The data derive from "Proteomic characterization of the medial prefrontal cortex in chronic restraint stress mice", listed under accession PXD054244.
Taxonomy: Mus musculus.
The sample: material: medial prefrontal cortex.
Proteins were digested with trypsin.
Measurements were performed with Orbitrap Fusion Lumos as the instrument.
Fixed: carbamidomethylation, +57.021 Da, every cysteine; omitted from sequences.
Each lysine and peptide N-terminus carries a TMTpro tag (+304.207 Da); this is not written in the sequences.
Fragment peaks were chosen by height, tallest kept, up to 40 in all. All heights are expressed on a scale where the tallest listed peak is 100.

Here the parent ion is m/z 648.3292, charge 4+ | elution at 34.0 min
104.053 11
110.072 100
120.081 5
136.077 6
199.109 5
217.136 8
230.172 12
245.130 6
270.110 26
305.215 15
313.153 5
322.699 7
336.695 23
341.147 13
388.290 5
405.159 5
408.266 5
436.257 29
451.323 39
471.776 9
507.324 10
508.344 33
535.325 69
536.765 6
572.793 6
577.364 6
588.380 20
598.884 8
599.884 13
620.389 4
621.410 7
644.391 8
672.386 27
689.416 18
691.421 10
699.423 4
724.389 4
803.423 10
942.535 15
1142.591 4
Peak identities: 110.07 imm H | 535.33 b2 | 451.32 y1 | 436.26 b1 | 672.39 b3 | 270.11 internal PGD | 336.70 b3^2+ | 588.38 y2 | 305.22 whole tag | 942.54 y5 | 341.15 internal PGDA | 104.05 imm M | 803.42 b4 | 507.32 a2 | 471.78 y5^2+ | 217.14 internal PF-CO | 644.39 a3 | 245.13 internal PF | 536.77 b7^2+ | 120.08 imm F | 408.27 a1 | 405.16 internal PFC | 199.11 internal TP | 699.42 y3-NH3
Peptide call: MVHMPGDAPFCTPEQHK (firm)
Mods: only the fixed ones; Calculated monoisotopic mass: 2589.2788 Da; Intensity explained: 76%; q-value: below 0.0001; Organism: Mus musculus; Precursor neutral mass: 2589.288 Da; Order not fixed by the main ion series: P5-D7, A8-T12, P13-Q15